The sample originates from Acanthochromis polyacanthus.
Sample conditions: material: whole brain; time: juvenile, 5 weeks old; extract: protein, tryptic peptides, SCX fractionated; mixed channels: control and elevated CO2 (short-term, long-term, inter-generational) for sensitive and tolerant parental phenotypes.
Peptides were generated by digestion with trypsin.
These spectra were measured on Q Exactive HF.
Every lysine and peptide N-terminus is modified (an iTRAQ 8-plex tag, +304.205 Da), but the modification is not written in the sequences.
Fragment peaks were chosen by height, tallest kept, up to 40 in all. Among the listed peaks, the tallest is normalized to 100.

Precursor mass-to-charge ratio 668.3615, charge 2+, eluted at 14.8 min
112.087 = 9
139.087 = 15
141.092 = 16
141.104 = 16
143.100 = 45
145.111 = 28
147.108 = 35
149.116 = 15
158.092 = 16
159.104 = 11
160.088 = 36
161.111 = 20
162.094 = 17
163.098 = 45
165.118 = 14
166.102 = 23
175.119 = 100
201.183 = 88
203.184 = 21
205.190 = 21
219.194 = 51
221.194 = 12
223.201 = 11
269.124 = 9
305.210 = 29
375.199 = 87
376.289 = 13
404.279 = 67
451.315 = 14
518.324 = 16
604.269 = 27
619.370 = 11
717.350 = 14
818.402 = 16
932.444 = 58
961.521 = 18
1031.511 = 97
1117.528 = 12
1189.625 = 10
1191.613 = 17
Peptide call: VNTLGGDAER (secure)
PTMs: only the fixed ones | Share of listed intensity explained: 41% | Bonds covered: 6 of 9 | Protein: Spectrin alpha chain, non-erythrocytic 1 (A0A3Q1EVZ1) | Location: 311-320 | Protein's organism: Acanthochromis polyacanthus | Residues the ladder does not order: G5-D7, A8-E9
Annotation: 112.087 (R-NH3 immonium) | 158.092 (y1-NH3+) | 175.119 (y1+) | 305.210 (cleaved tag) | 375.199 (y3+) | 376.289 (a1+) | 404.279 (b1+) | 518.324 (b2+) | 604.269 (y6+) | 619.370 (b3+) | 717.350 (y7+) | 818.402 (y8+) | 932.444 (y9+) | 961.521 (b7+)